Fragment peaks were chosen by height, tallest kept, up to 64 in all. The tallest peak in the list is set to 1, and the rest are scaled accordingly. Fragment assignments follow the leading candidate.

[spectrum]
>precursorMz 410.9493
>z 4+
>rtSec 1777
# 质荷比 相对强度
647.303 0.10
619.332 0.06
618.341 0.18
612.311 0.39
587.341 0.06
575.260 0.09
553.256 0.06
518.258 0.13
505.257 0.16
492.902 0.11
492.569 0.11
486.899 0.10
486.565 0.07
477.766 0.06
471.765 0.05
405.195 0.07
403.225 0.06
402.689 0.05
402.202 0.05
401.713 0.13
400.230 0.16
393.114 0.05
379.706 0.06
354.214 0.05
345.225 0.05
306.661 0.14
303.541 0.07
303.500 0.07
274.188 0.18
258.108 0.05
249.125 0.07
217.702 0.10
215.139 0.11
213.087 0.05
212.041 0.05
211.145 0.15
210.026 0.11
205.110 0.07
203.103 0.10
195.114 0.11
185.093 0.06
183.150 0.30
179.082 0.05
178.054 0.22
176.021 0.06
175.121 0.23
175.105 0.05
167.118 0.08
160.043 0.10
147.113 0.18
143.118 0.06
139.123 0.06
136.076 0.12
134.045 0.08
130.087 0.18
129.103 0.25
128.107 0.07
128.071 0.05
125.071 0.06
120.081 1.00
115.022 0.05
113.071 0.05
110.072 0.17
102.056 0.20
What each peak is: Imm-E = 102.056, Imm-H = 110.072, Imm-F = 120.081, y1 = 175.121, a2 = 249.125, y2 = 274.188, y3 = 403.225, b4 = 518.258, b9-H2O 2+ = 553.256, y5 = 647.303
Interpretation: FEQIHTHTEDEVR
Reliability: good, 90%
Competing matches: none found
Formula: C70H105N21O25 | Backbone bonds with an ion: 5 of 12 | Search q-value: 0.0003 | Order not fixed by the main ion series: F1-I4, H5-T8, E9-D10

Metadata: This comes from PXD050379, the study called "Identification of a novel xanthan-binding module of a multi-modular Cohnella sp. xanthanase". Species: Cohnella sp. The sample: strain: 56 VKM B-36720; genome: JAZDQE000000000; material: culture supernatant (secretome); extract: in-gel tryptic digest. Digestion of the proteins employed trypsin. Instrument used: Q Exactive HF. Fragmentation used: HCD.